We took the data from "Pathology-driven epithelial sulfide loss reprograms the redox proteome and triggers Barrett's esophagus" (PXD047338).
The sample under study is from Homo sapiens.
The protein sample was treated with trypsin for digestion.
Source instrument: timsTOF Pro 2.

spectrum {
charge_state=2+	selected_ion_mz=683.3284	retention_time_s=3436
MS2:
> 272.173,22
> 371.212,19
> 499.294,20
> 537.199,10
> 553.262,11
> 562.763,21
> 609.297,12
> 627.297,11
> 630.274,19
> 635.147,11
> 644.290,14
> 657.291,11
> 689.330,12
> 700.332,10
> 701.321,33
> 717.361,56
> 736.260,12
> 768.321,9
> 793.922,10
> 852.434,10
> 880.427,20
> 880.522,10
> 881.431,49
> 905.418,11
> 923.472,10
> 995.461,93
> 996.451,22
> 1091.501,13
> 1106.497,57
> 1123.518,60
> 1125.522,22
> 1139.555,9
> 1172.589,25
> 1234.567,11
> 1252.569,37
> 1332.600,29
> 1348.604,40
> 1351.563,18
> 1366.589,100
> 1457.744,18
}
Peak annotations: 995.461 (y7); 1123.518 (y8); 1106.497 (y8-NH3); 717.361 (y5); 1252.569 (y9); 272.173 (y2); 499.294 (y4); 880.427 (y6); 1234.567 (y9-H2O); 553.262 (y8-H2O^2); 700.332 (y5-NH3)
Best candidate: IEQDYW[Dioxidation]QVPR
P(correct): 90%
Not ruled out: none found
Mods: dioxidation on W6
Error: +4.5 ppm
Explained intensity: 40%
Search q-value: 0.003
Source protein: Guanylate-binding protein 6 (GBP6, Q6ZN66)
Position in protein: 442-451